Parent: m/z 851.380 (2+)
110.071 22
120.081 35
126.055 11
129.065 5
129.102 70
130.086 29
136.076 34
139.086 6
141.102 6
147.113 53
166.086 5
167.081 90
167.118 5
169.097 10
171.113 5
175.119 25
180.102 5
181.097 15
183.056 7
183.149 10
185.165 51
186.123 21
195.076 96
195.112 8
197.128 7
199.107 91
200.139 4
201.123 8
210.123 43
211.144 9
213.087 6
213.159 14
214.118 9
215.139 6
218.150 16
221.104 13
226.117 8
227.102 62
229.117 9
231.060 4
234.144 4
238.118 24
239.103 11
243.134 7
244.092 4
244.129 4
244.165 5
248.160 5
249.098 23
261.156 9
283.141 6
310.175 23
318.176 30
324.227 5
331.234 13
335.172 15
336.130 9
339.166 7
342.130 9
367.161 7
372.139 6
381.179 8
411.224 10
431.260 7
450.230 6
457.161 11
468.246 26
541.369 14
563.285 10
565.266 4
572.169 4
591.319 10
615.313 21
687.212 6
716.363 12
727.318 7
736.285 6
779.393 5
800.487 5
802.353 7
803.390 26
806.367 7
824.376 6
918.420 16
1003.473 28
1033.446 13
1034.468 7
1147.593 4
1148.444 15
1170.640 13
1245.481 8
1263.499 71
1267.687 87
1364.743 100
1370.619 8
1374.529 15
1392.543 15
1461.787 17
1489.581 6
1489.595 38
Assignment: LVPEN(deam)DDDSTFGTYK - 98%
Modifications: deamidation on N5 | Formula: C74H108N16O30 | Calculated monoisotopic mass: 1700.7417 Da | Explained intensity: 33% | Backbone bonds with an ion: 12 of 14 | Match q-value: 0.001 | Protein: 6-phosphogluconolactonase (LOC118279364, A0A2H1WMK7) | Organism: Spodoptera frugiperda | Stretches of unproven order: L1-V2, N5-D6
Annotation: 1263.499 = y11, 129.102 = y1-H2O, 147.113 = y1, 185.165 = a2, 1489.595 = y13, 120.081 = F immonium, 136.076 = Y immonium, 130.086 = y1-NH3, 468.246 = y4, 803.390 = y7, 310.175 = y2, 615.313 = y5, 918.420 = y8, 1392.543 = y12, 1374.529 = y12-H2O, 213.159 = b2, 1033.446 = y9, 716.363 = y6, 411.224 = y3, 342.130 = PEN(deam) internal, 1245.481 = y11-H2O, 687.212 = PEN(deam)DDD internal, 450.230 = y4-H2O

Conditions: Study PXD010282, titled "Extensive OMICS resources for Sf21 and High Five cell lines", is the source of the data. Organisms in this study: Spodoptera frugiperda and Trichoplusia ni. Sample details: strain: Sf21; material: cells; extract: tryptic peptides, high pH reversed-phase prefractionated; method: MaxQuant Andromeda peak list, HCD FTMS. Proteolytic enzyme: trypsin. Charge deconvolution was applied to those fragments whose charge was readable.